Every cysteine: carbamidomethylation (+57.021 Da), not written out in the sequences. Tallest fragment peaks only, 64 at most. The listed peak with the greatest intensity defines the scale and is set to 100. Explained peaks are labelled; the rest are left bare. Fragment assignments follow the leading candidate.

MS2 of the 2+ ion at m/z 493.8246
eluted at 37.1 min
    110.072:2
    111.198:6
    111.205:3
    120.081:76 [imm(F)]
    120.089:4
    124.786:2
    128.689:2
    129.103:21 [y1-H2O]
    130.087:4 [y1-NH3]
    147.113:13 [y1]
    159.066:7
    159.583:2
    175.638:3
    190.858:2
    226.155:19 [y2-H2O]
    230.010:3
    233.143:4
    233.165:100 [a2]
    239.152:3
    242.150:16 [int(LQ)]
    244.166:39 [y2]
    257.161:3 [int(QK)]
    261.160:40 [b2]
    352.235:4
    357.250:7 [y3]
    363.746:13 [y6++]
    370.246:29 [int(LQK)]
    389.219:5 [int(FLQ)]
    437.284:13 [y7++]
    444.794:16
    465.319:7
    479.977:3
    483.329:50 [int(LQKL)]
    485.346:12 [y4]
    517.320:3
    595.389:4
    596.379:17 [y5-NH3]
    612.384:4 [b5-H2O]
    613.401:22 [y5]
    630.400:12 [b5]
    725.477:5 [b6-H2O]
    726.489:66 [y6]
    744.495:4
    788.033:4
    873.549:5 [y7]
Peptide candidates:
- LFLQKLPK	0.99
Observed mass: 985.635 Da | Stretches of unproven order: none

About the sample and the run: The sample was sourced from Homo sapiens. Proteolysis was carried out with trypsin. Tandem mass spectra were obtained by HCD.